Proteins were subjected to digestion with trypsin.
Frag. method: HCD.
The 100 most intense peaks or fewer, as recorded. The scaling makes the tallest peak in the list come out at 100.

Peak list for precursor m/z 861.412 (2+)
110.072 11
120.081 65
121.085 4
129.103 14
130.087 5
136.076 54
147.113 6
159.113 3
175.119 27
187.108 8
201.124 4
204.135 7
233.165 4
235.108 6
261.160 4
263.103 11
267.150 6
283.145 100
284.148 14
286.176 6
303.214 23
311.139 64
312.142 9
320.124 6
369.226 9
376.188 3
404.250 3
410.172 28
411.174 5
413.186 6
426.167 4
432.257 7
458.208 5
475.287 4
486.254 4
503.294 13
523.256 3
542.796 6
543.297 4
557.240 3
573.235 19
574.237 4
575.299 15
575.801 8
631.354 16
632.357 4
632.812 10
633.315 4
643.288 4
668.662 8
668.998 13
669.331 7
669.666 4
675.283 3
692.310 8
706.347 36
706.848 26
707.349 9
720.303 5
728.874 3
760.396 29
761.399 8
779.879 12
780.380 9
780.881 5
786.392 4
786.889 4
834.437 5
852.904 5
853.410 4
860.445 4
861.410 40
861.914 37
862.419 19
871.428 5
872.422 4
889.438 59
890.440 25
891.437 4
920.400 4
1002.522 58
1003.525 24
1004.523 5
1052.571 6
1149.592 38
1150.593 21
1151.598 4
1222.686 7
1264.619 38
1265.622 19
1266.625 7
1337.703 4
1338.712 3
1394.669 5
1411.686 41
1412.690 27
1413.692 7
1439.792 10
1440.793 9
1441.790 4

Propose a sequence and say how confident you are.
YFFDFLEEQAEKR - 99%

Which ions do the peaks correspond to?
F immonium 120.081, F immonium M+1 121.085, Y immonium 136.076, y1 175.119, int FL-CO 233.165, int FD-CO 235.108, int FL 261.160, int FD 263.103, a2 283.145, a2 M+1 284.148, y2 303.214, b2 311.139, b2 M+1 312.142, int DFL 376.188, int FFD 410.172, int FFD M+1 411.174, y3 432.257, b3 458.208, y4 503.294, int FDFL 523.256, int FFDF 557.240, b4 573.235, b4 M+1 574.237, y9++ 575.299, y9++ M+1 575.801, y5 631.354, y5 M+1 632.357, y10++ 632.812, y10++ M+1 633.315, a5 692.310, y11++ 706.347, y11++ M+1 706.848, y11++ M+2 707.349, b5 720.303, y6 760.396, y6 M+1 761.399, y12++ 779.879, y12++ M+1 780.380, y12++ M+2 780.881, precursor-NH3++ 852.904, precursor-NH3++ M+1 853.410, precursor++ 861.410, precursor++ M+1 861.914, precursor++ M+2 862.419, y7-H2O 871.428, y7 889.438, y7 M+1 890.440, y7 M+2 891.437, y8 1002.522, y8 M+1 1003.525, y8 M+2 1004.523, y9 1149.592, y9 M+1 1150.593, y9 M+2 1151.598, y10 1264.619, y10 M+1 1265.622, y10 M+2 1266.625, y11-NH3 1394.669, y11 1411.686, y11 M+1 1412.690, y11 M+2 1413.692

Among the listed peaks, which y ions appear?
y1, y2, y3, y4, y5, y6, y7, y8, y9, y10, y11 and y12.

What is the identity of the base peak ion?
Ion a2 is the peak at m/z 283.145: the first 2 residues (YF), charge 1+, minus CO.